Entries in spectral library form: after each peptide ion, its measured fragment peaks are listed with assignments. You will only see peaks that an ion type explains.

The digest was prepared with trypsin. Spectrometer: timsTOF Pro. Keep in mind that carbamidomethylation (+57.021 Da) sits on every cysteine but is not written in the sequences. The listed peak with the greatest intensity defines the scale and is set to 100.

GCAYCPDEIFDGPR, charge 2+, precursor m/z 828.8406
* 218.056 -> 1 = b2
* 289.093 -> 14 = b3
* 324.100 -> 1 = YC internal
* 329.193 -> 8 = y3
* 395.138 -> 5 = CAY internal
* 424.164 -> 6 = a4
* 444.216 -> 2 = y4
* 452.160 -> 14 = b4
* 523.252 -> 4 = y9^2
* 584.191 -> 12 = a5
* 591.287 -> 13 = y5
* 594.259 -> 3 = y10-H2O^2
* 612.189 -> 17 = b5
* 704.369 -> 8 = y6
* 833.414 -> 10 = y7
* 948.442 -> 5 = y8
* 1027.479 -> 1 = y9-H2O
* 1028.472 -> 2 = y9-NH3
* 1038.395 -> 2 = a9
* 1045.493 -> 100 = y9
* 1066.394 -> 3 = b9
* 1188.486 -> 1 = y10-NH3
* 1205.525 -> 54 = y10
* 1368.595 -> 10 = y11
* 1439.627 -> 9 = y12
Confidence in the match: 0.99

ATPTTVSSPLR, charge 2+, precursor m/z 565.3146
* 288.198 -> 4 = y2
* 368.225 -> 11 = y3-NH3
* 385.250 -> 3 = y3
* 454.273 -> 3 = y4-H2O
* 455.258 -> 12 = y4-NH3
* 472.284 -> 9 = y4
* 541.313 -> 3 = y5-H2O
* 542.283 -> 4 = y5-NH3
* 559.319 -> 70 = y5
* 640.371 -> 6 = y6-H2O
* 658.386 -> 65 = y6
* 741.427 -> 3 = y7-H2O
* 742.403 -> 3 = y7-NH3
* 759.433 -> 100 = y7
* 842.477 -> 12 = y8-H2O
* 860.481 -> 71 = y8
* 939.516 -> 10 = y9-H2O
* 957.536 -> 55 = y9
Confidence in the match: 0.99

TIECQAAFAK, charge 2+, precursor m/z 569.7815
* 218.148 -> 6 = y2
* 316.187 -> 10 = a3
* 360.130 -> 13 = CQA internal
* 365.217 -> 48 = y3
* 400.126 -> 36 = ECQ-H2O internal
* 403.166 -> 11 = IEC internal
* 418.139 -> 42 = ECQ internal
* 431.168 -> 15 = CQAA internal
* 436.256 -> 29 = y4
* 489.173 -> 41 = ECQA internal
* 507.289 -> 58 = y5
* 618.329 -> 15 = y6-NH3
* 635.348 -> 44 = y6
* 795.382 -> 97 = y7
* 906.413 -> 16 = y8-H2O
* 924.424 -> 100 = y8
Confidence in the match: 0.99

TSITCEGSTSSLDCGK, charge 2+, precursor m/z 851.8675
* 262.086 -> 4 = TC internal
* 284.158 -> 14 = b3-H2O
* 302.169 -> 9 = b3
* 364.164 -> 18 = y3
* 385.207 -> 13 = b4-H2O
* 391.125 -> 8 = TCE internal
* 403.217 -> 21 = b4
* 479.189 -> 27 = y4
* 504.209 -> 3 = ITCE internal
* 545.238 -> 12 = b5-H2O
* 563.248 -> 9 = b5
* 592.274 -> 16 = y5
* 664.297 -> 4 = a6
* 674.278 -> 13 = b6-H2O
* 679.305 -> 29 = y6
* 692.285 -> 21 = b6
* 731.303 -> 8 = b7-H2O
* 748.823 -> 3 = y14-H2O^2
* 766.337 -> 40 = y7
* 818.337 -> 9 = b8-H2O
* 836.345 -> 7 = b8
* 849.380 -> 3 = y8-H2O
* 867.386 -> 37 = y8
* 919.381 -> 4 = b9-H2O
* 954.417 -> 29 = y9
* 993.430 -> 5 = y10-H2O
* 1006.409 -> 3 = b10-H2O
* 1011.438 -> 100 = y10
* 1122.469 -> 5 = y11-H2O
* 1140.481 -> 56 = y11
* 1282.492 -> 12 = y12-H2O
* 1300.510 -> 76 = y12
* 1401.559 -> 92 = y13
* 1496.620 -> 12 = y14-H2O
* 1514.645 -> 33 = y14
* 1583.665 -> 4 = y15-H2O
* 1601.676 -> 9 = y15
* 1702.721 -> 65 = precursor
Confidence in the match: 0.99